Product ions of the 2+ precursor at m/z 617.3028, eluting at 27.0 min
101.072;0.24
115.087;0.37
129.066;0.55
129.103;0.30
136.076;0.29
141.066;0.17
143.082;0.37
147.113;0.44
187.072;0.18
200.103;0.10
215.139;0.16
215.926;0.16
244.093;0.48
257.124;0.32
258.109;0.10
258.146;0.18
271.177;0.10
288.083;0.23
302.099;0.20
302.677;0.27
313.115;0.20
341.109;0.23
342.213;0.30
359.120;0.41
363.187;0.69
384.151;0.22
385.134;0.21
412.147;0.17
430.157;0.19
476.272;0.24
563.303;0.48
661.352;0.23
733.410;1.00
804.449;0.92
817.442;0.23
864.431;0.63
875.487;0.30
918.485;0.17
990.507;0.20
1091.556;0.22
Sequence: AGDDAAGLSISEK, 99%
Molecular formula: C50H84N14O22
Mass error: +2.1 ppm
Intensity explained: 69%
Bonds covered: 9 of 12
Precursor neutral mass: 1232.591 Da
Residues the ladder does not order: A1-G2, G7-L8, S11-E12
Peak assignments:
147.113	y1 +K
363.187	y3 +SE
476.272	y4 +I
563.303	y5 +S
733.410	y7 +GL
804.449	y8 +A
875.487	y9 +A
990.507	y10 +D
129.066	b2 +AG
244.093	b3 +D
359.120	b4 +D
430.157	b5 +A
129.103	y1-H2O
258.146	y2-H2O
341.109	b4-H2O
412.147	b5-H2O
101.072	a2
115.087	internal AA-CO
143.082	internal AA
187.072	internal DA
200.103	internal AAG
258.109	internal DAA
288.083	internal GDD
302.099	internal DDA

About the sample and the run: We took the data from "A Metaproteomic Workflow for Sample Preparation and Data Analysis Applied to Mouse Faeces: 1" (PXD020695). The sample: organism: mouse gut metagenome; material: faeces. Enzyme: trypsin. Peptides were fragmented with HCD and the spectra were recorded on Q Exactive HF.